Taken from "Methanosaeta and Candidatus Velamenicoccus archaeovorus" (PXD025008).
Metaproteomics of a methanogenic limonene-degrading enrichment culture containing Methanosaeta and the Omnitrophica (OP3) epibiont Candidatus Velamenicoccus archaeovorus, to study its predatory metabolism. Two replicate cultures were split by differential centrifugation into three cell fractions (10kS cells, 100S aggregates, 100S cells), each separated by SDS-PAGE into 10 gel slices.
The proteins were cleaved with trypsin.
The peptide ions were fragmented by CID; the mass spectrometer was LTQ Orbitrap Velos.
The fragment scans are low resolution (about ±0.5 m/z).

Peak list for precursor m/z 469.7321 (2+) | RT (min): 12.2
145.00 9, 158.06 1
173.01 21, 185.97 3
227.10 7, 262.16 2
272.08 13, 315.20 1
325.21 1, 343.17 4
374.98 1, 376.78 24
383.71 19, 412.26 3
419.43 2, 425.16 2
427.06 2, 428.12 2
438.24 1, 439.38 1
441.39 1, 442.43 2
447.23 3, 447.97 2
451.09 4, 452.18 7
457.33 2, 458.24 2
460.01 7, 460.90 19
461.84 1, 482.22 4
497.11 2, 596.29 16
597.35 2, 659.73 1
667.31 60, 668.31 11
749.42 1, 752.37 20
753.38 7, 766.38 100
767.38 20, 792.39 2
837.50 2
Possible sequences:
- TAVANGYDK: 99%
Elemental formula: C40H63N11O15
Theoretical neutral mass: 937.4505 Da
Precursor mass error: -0.9 ppm
Intensity explained: 72%
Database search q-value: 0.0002
Order not fixed by the main ion series: T1-A2, G6-Y7, D8-K9
Peak labels: 145.00 [a2]; 173.01 [b2]; 262.16 [y2]; 272.08 [b3]; 343.17 [b4]; 383.71 [y7++]; 460.90 [p-H2O++]; 482.22 [y4]; 596.29 [y5]; 597.35 [y5 isotope]; 667.31 [y6]; 668.31 [y6 isotope]; 766.38 [y7]; 767.38 [y7 isotope]